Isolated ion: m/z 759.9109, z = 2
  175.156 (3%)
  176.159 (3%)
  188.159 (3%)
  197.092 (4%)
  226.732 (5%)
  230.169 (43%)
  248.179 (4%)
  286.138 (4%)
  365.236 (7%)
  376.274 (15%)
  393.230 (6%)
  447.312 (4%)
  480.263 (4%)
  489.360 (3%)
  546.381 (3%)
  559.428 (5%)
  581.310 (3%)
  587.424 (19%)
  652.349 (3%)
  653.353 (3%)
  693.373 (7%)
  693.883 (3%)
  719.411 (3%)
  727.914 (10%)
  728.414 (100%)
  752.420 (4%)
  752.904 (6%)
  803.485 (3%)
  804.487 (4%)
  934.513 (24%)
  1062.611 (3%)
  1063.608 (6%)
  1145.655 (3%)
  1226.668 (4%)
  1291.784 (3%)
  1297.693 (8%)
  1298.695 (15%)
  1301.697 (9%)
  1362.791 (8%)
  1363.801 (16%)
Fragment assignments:
- 230.17: cleaved tag
- 376.27: y1
- 727.91: parent-CH4SO 2+
- 365.24: a1
- 393.23: b1
- 480.26: b2
- 581.31: b3
- 652.35: b4
- 489.36: y2
- 803.49: y6-CH4SO
Match: [+229.1629]-YSTAGSSM[+15.9949]LK[+229.1629]
Match confidence: very likely
Molecular formula: C60[13C]8H113N13[15N]2O21S
Monoisotopic mass: 1517.8165 Da
Precursor mass error: -6.1 ppm
Intensity explained: 25%
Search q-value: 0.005
Residues the ladder does not order: G5-M8

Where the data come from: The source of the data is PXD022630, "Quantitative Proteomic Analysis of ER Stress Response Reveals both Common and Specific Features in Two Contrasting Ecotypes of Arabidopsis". In terms of species, the sample is from Arabidopsis thaliana. Digest: trypsin. Data were collected with HCD fragmentation on Q Exactive.